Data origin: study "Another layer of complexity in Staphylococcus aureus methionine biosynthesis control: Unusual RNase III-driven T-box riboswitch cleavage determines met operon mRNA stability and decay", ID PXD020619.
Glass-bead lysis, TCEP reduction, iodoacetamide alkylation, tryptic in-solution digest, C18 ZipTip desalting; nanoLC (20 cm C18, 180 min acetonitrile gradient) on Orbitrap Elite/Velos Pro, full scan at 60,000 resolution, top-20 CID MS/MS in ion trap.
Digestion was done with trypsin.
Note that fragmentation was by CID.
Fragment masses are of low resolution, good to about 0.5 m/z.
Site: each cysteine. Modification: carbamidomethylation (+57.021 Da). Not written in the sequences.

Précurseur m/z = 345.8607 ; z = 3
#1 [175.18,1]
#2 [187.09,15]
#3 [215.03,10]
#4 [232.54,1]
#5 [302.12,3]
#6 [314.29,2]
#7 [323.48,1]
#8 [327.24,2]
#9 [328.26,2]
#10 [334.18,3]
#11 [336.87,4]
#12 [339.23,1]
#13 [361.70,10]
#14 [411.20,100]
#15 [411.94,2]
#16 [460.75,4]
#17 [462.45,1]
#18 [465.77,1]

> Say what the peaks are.
mz,ion
187.09,a2
215.03,b2
361.70,y5^2+
411.20,y6^2+
460.75,y7^2+

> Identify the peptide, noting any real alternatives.
DVVEEIR(+10.01)R(+10.01), high, 98%

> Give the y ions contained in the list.
y5, y6 and y7.